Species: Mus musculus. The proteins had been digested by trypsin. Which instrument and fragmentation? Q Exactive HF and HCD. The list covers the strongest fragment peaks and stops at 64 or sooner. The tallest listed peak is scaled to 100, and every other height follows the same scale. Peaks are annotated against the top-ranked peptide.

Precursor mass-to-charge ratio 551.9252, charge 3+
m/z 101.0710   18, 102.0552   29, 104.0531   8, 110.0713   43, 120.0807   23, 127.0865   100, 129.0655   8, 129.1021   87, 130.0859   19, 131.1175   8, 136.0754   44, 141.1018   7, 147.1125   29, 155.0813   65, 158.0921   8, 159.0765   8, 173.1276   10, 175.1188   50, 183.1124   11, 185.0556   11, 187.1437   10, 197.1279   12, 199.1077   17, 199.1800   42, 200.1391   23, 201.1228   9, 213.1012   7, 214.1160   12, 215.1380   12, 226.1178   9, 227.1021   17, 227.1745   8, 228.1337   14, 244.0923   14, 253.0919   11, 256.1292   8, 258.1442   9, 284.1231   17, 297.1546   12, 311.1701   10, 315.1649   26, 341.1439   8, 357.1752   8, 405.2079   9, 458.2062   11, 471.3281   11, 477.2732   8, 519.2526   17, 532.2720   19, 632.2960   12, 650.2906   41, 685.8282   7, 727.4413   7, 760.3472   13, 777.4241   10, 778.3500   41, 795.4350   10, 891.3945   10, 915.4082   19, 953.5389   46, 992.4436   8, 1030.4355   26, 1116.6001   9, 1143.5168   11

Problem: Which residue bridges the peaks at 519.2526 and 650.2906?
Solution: Spacing 131.0380 -> methionine (M), residue mass 131.0405.

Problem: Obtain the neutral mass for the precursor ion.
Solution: 1652.754 Da, obtained as 3 × (m/z − 1.00728).

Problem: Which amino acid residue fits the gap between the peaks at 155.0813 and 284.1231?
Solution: With a residue mass of 129.0426, glutamate (E) matches the gap of 129.0418.

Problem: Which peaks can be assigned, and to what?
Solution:
- y1, 175.1188
- y3, 405.2079
- y4, 519.2526
- y5, 650.2906
- y6, 778.3500
- y7, 915.4082
- y7++, 458.2062
- y8, 1030.4355
- y9, 1143.5168
- y11++, 685.8282
- b2, 155.0813
- b3, 284.1231
- y1-NH3, 158.0921
- a2, 127.0865
- a3, 256.1292
- PEN internal, 341.1439
- ENL internal, 357.1752
- Imm-Q, 101.0710
- Imm-E, 102.0552
- Imm-M, 104.0531
- Imm-H, 110.0713

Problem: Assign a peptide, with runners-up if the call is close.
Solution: GPENLLDHQMNTER [confident, 99%]